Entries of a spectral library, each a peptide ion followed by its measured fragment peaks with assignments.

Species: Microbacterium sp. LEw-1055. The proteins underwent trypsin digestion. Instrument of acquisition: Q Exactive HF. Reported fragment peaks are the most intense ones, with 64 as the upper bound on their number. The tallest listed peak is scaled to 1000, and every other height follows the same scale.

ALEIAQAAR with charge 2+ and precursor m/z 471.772
1. 70.07,20
2. 84.04,31 immonium E-18
3. 84.08,21
4. 86.10,771 immonium L/I
5. 102.06,78 immonium E
6. 125.22,22
7. 157.13,1000 a2
8. 158.09,22 y1-17
9. 175.12,169 y1
10. 185.13,472 b2
11. 197.13,67
12. 200.10,34 internal AQ
13. 215.14,116 internal LE-28
14. 243.13,38 internal LE
15. 246.16,69 y2
16. 296.16,30 b3-18
17. 300.17,33 y3-17
18. 302.69,29
19. 314.17,122 b3
20. 317.19,91 y3
21. 428.23,35
22. 445.25,108 y4
23. 516.29,321 y5
24. 629.38,202 y6
25. 758.41,195 y7
Estimated confidence: 99%

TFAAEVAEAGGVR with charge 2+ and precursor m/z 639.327
1. 101.07,138
2. 120.08,212 immonium F
3. 129.10,104
4. 175.12,163 y1
5. 221.13,1000 a2
6. 249.12,481 b2
7. 459.26,147 y5
8. 659.35,230 y7
9. 758.41,168 y8
10. 958.49,162 y10
11. 1029.52,169 y11
Estimated confidence: 99%